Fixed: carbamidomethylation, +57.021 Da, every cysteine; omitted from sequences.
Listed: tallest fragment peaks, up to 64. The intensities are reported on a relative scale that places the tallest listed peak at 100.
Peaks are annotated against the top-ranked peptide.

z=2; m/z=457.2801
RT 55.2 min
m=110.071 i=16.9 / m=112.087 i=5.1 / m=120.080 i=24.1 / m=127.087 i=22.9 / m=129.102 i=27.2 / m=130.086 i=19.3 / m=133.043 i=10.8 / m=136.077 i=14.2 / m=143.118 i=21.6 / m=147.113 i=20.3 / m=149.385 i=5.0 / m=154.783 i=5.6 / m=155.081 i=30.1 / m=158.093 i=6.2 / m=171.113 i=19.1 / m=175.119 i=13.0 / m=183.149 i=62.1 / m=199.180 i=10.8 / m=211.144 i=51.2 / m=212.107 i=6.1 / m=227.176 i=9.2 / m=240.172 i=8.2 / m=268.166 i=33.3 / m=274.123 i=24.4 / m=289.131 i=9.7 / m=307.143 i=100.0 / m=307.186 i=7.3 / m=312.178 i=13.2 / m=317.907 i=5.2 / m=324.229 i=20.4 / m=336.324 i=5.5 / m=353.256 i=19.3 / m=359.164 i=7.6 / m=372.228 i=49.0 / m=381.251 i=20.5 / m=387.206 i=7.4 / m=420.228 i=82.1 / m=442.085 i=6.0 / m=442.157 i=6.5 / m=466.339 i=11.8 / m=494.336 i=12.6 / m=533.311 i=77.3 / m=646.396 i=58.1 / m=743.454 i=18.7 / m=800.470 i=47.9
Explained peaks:
m/z 147.113: y_1
m/z 307.143: y_2
m/z 420.228: y_3
m/z 533.311: y_4
m/z 646.396: y_5
m/z 743.454: y_6
m/z 372.228: y_6^2+
m/z 800.470: y_7
m/z 171.113: b_2
m/z 268.166: b_3
m/z 381.251: b_4
m/z 494.336: b_5
m/z 129.102: y_1-H2O
m/z 130.086: y_1-NH3
m/z 289.131: y_2-H2O
m/z 143.118: a_2
m/z 240.172: a_3
m/z 353.256: a_4
m/z 466.339: a_5
m/z 127.087: int GP-CO
m/z 155.081: int GP
m/z 183.149: int PL-CO
m/z 199.180: int LI-CO
m/z 211.144: int PL
m/z 227.176: int LI
m/z 274.123: int IC
m/z 324.229: int PLI
m/z 387.206: int IIC
m/z 133.043: C(cam) immonium
Best hit: IGPLIICK [95%]
Mods: only the fixed ones
Calculated mass: 912.5467 Da
Precursor mass error: -1.1 ppm
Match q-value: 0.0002
Measured neutral mass: 912.546 Da
Residues whose order the peaks leave open: none

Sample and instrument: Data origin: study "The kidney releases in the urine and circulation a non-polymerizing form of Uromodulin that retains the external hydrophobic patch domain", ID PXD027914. The biological material was derived from Homo sapiens. Protein cleavage by trypsin. The data were collected using HCD fragmentation.